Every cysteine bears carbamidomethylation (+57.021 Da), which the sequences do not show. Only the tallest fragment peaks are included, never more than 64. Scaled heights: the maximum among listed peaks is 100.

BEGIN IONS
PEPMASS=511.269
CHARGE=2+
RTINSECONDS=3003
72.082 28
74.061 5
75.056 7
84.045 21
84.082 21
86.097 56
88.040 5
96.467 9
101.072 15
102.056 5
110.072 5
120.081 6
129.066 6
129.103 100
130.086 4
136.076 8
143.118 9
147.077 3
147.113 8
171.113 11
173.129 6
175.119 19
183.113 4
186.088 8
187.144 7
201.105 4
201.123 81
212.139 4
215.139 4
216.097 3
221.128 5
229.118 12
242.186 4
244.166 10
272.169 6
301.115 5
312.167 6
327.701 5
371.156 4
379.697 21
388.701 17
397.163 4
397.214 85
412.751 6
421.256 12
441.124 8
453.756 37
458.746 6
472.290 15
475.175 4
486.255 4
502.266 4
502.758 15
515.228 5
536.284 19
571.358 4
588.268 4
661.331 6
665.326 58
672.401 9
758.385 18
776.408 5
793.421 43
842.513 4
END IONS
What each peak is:
- immonium V, 72.082
- immonium E-H2O, 84.045
- immonium K-NH3, 84.082
- immonium L/I, 86.097
- a1, 88.040
- immonium E, 102.056
- immonium F, 120.081
- y1, 175.119
- a2, 201.123
- b2, 229.118
- internal IK, 242.186
- y6-NH3(2+), 388.701
- y6(2+), 397.214
- y3, 421.256
- y7(2+), 453.756
- b4, 486.255
- parent-H2O(2+), 502.266
- parent-NH3(2+), 502.758
- y4, 536.284
- y5, 665.326
- y6, 793.421
Proposed peptide: DIKEDFVR (confident)
Explained intensity: 58%; Cleavages seen: 6 of 7; Residues the ladder does not order: F6-V7

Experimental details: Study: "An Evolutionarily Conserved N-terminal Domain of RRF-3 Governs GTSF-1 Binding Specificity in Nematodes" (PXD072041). Species listed for the study: Caenorhabditis briggsae and Pristionchus pacificus. The sample: material: whole animals (gravid adults); genotype: wild type; treatment: IgG control (rabbit IgG); time: adult; extract: immunoprecipitation. The digestion used trypsin. Run on Q Exactive Plus, fragmented with HCD.